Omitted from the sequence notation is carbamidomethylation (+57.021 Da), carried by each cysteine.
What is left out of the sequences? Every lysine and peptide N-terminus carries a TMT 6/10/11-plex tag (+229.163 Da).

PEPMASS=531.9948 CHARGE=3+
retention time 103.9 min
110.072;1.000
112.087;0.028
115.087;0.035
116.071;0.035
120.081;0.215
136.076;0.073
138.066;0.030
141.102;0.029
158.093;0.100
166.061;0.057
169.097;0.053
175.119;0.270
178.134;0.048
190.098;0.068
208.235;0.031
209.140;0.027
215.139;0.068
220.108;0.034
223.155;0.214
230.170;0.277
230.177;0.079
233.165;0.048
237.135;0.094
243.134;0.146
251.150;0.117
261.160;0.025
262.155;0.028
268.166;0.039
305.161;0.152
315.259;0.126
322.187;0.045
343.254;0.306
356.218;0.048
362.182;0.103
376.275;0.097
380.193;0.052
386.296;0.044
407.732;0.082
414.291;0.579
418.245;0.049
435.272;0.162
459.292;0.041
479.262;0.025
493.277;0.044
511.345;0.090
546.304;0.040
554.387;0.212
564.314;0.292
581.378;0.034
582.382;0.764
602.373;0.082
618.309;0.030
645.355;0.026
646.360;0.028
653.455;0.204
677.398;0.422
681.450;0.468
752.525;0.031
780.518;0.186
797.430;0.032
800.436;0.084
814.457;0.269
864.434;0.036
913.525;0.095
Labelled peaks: y1 +R (175.12) | y2 +F (322.19) | y3 +L (435.27) | y4 +E (564.31) | y5 +I (677.40) | y6 +H (814.46) | y6^2+ (407.73) | y7 +V (913.53) | b1 +I (343.25) | b2 +A (414.29) | b3 +P (511.35) | b4 +A (582.38) | b5 +V (681.45) | b6 +V (780.52) | b7^2+ +H (459.29) | y1-NH3 (158.09) | y2-NH3 (305.16) | y3-NH3 (418.25) | y4-H2O (546.30) | y6-NH3 (797.43) | a1 (315.26) | a2 (386.30) | a4 (554.39) | a5 (653.46) | a6 (752.53) | AP-CO internal (141.10) | AP internal (169.10) | VH-CO internal (209.14) | IE-CO internal (215.14) | HI-CO internal (223.16) | LF-CO internal (233.17) | VH internal (237.14) | IE internal (243.13) | HI internal (251.15) | LF internal (261.16) | PAV internal (268.17) | IEL internal (356.22) | HIE-H2O internal (362.18) | HIE internal (380.19) | VHIE internal (479.26) | HIEL internal (493.28) | imm(H) (110.07) | imm(R-NH3) (112.09) | imm(F) (120.08) | intact tag (230.17)
Proposed sequence: IAPAVVHIELFR [99%]
Modifications: only the fixed ones | Formula: C73[13C]4H125N18[15N]O17 | Calculated mass: 1592.9605 Da | Precursor mass error: +1.3 ppm | Share of listed intensity explained: 89% | Bond coverage: 11 of 11 | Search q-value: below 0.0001 | Source protein: Serine protease HTRA1 (HTRA1, Q92743) | Organism: Homo sapiens | Measured neutral mass: 1592.963 Da | Stretches of unproven order: none

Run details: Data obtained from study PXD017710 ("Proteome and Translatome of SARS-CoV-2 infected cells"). The sample under study is from Homo sapiens. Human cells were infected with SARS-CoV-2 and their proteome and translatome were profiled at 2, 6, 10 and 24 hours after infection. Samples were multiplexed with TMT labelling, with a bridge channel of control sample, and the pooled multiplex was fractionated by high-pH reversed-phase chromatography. The proteins underwent trypsin digestion. Acquisition: HCD on Q Exactive HF.